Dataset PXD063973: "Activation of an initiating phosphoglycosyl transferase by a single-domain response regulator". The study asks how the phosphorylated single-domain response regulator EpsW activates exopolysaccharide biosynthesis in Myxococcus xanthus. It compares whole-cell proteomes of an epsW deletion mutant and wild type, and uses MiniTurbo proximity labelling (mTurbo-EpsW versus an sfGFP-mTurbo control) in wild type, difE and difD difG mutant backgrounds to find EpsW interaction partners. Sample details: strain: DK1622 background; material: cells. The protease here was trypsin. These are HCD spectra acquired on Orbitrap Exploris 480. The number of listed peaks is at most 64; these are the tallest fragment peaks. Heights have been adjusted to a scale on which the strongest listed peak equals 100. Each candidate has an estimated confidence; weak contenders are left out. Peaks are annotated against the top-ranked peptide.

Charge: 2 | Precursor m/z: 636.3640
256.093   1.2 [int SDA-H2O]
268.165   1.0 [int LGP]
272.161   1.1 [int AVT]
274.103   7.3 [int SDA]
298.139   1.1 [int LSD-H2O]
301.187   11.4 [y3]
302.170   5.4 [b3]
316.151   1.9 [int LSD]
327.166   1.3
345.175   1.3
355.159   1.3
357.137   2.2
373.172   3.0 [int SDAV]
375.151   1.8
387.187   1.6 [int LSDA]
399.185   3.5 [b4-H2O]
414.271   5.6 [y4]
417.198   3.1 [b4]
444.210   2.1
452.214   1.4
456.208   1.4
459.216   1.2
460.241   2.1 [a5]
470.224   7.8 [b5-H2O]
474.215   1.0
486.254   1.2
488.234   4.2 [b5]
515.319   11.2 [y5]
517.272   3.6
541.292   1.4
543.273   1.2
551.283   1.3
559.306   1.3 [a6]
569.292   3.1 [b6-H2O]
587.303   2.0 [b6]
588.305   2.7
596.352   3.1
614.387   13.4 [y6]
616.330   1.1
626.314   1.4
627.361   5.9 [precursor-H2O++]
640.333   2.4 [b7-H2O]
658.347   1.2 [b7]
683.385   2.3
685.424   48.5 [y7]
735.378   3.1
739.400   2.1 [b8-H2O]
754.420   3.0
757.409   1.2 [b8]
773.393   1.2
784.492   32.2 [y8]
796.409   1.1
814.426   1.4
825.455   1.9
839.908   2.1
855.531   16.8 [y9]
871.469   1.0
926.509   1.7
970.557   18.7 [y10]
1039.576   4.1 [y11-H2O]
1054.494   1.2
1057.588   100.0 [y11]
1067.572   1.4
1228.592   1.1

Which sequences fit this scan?
TLSDAVAVTLGPK
Reliability: 99%
Next best: n/a
Looks chimeric with: LSFTAASPLPGGR (2+, m/z 637.35): 596.352 = y6, 683.385 = y7, 754.420 = y8, 825.455 = y9, 926.509 = y10